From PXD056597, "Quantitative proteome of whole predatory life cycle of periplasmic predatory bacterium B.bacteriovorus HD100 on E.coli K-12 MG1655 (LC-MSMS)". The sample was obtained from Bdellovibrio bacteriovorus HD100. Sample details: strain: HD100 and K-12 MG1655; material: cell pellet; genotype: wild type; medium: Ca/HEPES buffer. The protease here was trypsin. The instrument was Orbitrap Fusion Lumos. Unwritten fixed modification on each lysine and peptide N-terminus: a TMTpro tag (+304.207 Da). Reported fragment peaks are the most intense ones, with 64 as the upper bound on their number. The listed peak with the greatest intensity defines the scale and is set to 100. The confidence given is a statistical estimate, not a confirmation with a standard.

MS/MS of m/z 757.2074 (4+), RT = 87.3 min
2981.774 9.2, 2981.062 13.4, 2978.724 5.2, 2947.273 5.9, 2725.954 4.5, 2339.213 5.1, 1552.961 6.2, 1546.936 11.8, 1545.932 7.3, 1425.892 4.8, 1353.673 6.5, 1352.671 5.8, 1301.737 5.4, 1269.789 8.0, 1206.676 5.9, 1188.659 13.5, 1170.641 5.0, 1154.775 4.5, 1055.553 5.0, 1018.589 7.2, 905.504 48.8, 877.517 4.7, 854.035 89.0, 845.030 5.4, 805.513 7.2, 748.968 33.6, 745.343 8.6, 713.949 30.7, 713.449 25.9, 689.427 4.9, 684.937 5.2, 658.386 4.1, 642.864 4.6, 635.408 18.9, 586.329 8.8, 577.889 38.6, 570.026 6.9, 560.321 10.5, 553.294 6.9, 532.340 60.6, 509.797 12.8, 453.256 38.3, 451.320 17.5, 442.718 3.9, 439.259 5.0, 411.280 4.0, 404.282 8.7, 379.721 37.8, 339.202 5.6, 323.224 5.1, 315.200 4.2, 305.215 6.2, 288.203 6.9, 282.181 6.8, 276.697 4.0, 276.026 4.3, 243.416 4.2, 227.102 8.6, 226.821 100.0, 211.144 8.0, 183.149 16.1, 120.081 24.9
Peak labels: 120.08 = immonium F | 183.15 = int LP-CO | 211.14 = int LP | 227.10 = int PE | 282.18 = int PIA | 305.22 = whole tag | 339.20 = int PIAG | 404.28 = b(1) | 451.32 = y(1) | 532.34 = b(2) | 553.29 = int PIAGVD | 577.89 = y(5)++ | 635.41 = y(6)++ | 684.94 = y(7)++ | 713.45 = y(8)++ | 713.95 = y(8)++ isotope | 748.97 = y(9)++ | 805.51 = y(10)++ | 845.03 = y(11)-H2O++ | 854.04 = y(11)++ | 905.50 = b(5) | 1018.59 = b(6) | 1154.78 = y(5) | 1188.66 = b(8)-H2O | 1206.68 = b(8) | 1301.74 = b(9)-H2O | 1425.89 = y(8)
Peptide: VQPEFLTSLPIAGVDGTLKK
Confidence: almost certain
Runners-up: none in contention
Bonds covered: 13 of 19; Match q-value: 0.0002; Protein match: D-Ala-D-Ala carboxypeptidase 3 (S13) family (dacB, Q6MIC0); Protein positions: 353-372; Observed mass: 3024.800 Da